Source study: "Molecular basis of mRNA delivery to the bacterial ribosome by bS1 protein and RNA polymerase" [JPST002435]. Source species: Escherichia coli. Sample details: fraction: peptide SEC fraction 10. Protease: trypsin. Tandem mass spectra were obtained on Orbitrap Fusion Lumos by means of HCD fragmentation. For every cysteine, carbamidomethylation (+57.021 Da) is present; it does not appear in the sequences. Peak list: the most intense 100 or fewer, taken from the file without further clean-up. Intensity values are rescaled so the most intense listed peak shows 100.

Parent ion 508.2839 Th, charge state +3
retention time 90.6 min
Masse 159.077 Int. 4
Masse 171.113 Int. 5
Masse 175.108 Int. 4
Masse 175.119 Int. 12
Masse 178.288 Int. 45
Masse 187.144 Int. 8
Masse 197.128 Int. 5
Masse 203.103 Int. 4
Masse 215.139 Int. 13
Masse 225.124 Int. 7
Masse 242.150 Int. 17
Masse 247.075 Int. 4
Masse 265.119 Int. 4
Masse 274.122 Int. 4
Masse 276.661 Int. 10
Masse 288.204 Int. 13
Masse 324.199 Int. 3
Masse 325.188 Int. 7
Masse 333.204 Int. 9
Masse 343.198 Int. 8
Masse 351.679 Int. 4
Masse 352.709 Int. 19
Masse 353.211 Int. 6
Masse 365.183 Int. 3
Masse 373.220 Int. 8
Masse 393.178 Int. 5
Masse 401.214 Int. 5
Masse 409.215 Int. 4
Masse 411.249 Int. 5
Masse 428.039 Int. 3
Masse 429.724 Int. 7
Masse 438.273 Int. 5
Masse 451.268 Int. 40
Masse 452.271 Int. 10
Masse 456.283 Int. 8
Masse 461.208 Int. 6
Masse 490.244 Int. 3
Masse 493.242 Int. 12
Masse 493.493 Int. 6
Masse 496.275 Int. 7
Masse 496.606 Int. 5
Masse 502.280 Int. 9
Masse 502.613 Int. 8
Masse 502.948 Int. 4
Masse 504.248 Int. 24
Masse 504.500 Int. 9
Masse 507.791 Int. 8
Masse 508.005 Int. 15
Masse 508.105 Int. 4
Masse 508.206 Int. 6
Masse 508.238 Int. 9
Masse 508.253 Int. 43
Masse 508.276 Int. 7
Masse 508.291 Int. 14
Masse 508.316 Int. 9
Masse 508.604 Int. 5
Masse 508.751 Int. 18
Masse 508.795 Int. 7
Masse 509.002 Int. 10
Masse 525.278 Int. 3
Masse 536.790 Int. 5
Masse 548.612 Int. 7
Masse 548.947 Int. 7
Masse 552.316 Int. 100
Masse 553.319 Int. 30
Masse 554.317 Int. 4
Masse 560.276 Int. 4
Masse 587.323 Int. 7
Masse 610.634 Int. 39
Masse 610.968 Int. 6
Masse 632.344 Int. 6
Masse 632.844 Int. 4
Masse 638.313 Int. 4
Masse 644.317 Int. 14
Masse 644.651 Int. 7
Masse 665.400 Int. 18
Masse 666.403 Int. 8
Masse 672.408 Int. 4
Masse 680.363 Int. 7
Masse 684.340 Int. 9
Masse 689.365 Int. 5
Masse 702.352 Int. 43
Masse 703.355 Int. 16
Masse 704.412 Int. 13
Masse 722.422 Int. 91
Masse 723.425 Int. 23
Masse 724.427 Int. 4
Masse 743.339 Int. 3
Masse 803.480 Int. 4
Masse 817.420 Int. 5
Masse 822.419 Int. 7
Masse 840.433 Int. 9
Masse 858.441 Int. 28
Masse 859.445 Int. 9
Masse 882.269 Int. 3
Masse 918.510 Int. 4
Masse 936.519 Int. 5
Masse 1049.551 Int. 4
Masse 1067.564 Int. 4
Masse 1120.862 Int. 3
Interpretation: LQTLMDVGLTYIR, probability 0.99
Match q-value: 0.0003
From protein: UvrABC system protein A (uvrA, Q8X5U9)
Residues: 810-822
Protein's organism: Escherichia coli
Residues the ladder does not order: L1-Q2
What each peak is: internal GL 171.113; y1 175.119; internal TL-28 187.144; internal TL-18 197.128; internal TL 215.139; b2-17 225.124; b2 242.150; internal MD 247.075; internal TY 265.119; y4^2+ 276.661; y2 288.204; y5-18^2+ 324.199; b3-18 325.188; y5^2+ 333.204; b3 343.198; y6-18^2+ 352.709; y6-18^2+ isotope 353.211; y7^2+ 411.249; b4-18 438.273; y3 451.268; y3 isotope 452.271; b4 456.283; internal TLMD 461.208; prec-18^3+ 502.280; prec-18^3+ isotope 502.613; prec-18^3+ 2nd isotope 502.948; y9-18^2+ 525.278; y4 552.316; y4 isotope 553.319; b5 587.323; y11-18^2+ 632.344; y11-18^2+ isotope 632.844; y5 665.400; y5 isotope 666.403; b6-18 684.340; b6 702.352; b6 isotope 703.355; y6-18 704.412; y6 722.422; y6 isotope 723.425; y6 2nd isotope 724.427; y7-18 803.480; b8-18 840.433; b8 858.441; b8 isotope 859.445; y8-18 918.510; y8 936.519; y9-18 1049.551; y9 1067.564